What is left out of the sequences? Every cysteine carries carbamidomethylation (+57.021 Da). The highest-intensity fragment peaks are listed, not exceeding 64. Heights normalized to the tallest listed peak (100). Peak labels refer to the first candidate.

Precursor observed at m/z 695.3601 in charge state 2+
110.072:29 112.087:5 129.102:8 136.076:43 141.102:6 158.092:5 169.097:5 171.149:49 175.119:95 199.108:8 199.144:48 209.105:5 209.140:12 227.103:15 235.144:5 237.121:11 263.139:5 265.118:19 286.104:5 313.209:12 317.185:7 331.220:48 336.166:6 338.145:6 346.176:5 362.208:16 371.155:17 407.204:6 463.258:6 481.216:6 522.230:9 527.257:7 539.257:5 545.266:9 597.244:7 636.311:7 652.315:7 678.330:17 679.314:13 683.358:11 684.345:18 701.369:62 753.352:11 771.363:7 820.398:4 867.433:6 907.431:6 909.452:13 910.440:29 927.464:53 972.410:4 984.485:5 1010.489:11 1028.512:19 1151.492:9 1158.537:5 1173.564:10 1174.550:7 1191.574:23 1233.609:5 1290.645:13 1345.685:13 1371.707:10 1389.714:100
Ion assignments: 175.119 is y1, 331.220 is y2, 701.369 is y6, 927.464 is y8, 1028.512 is y9, 1191.574 is y10, 1290.645 is y11, 199.144 is b2, 362.208 is b3, 463.258 is b4, 158.092 is y1-NH3, 313.209 is y2-H2O, 683.358 is y6-H2O, 684.345 is y6-NH3, 909.452 is y8-H2O, 910.440 is y8-NH3, 1173.564 is y10-H2O, 1174.550 is y10-NH3, 171.149 is a2, 1389.714 is p, 199.108 is internal TP, 227.103 is internal PE, 235.144 is internal VY-CO, 263.139 is internal VY, 265.118 is internal YT, 371.155 is internal PGTD, 527.257 is internal PGTDR, 112.087 is Imm-R-NH3, 136.076 is Imm-Y
Sequence: VVYTPEPGTDRR
Reliability: 0.99
PTMs: none
Chemical formula: C60H96N18O20
Monoisotopic mass: 1388.7048 Da
Intensity explained: 73%
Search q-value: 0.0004
Neutral mass: 1388.706 Da

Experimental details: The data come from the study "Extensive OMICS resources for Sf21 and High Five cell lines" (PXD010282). Species listed for the study: Spodoptera frugiperda and Trichoplusia ni. Experimental condition: strain: Sf21; material: cells; extract: tryptic peptides, high pH reversed-phase prefractionated; method: MaxQuant Andromeda peak list, HCD FTMS. Proteins were digested with trypsin. Multiply charged fragments may be listed at their singly charged m/z, since the data were charge-deconvoluted.